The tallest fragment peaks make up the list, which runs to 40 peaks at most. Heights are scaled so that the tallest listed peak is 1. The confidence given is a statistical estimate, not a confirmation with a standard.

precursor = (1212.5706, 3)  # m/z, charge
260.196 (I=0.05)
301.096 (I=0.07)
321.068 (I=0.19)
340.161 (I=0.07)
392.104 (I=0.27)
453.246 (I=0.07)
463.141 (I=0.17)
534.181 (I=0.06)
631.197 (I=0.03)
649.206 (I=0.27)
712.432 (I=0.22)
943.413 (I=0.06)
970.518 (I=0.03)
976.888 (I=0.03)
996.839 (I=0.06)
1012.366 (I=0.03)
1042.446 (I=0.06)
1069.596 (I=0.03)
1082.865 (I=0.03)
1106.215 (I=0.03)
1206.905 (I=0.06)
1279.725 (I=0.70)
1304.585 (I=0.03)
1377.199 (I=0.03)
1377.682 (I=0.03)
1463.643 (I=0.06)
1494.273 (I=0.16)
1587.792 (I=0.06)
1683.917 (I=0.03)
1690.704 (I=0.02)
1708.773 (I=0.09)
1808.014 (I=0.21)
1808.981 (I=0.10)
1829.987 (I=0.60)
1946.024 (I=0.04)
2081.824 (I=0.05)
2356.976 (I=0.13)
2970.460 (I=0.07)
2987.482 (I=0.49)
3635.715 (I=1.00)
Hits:
1. C(cam)C(cam)AAADPHEC(cam)YAK(cam)VFDEFKPLVEEPQNLIK - medium, 65%
Neutral mass: 3634.690 Da
Identified fragments: precursor (3635.72) | y11 (1279.73) | y24 (2987.48) | b3 (392.10) | b6 (649.21) | y6 (712.43) | b2 (321.07) | b4 (463.14) | y24(2+) (1494.27) | b19 (2356.98) | int PQNL (453.25) | int PQN (340.16) | y24-17 (2970.46) | precursor-17(3+) (1206.91) | b5 (534.18) | b17 (2081.82) | y2 (260.20) | y16 (1946.02) | y8 (970.52) | b16(2+) (976.89) | y14 (1683.92) | b9 (1012.37) | y22(2+) (1377.20) | b6-18 (631.20) | y9 (1069.60) | b14 (1690.70)

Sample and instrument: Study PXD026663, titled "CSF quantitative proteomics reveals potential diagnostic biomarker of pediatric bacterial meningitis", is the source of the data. The sample is from Homo sapiens. Sample details: material: cerebrospinal fluid. Proteolysis: trypsin. Instrument for these spectra: Q Exactive. Fragments with a clear isotope pattern were recalculated as singly charged ions.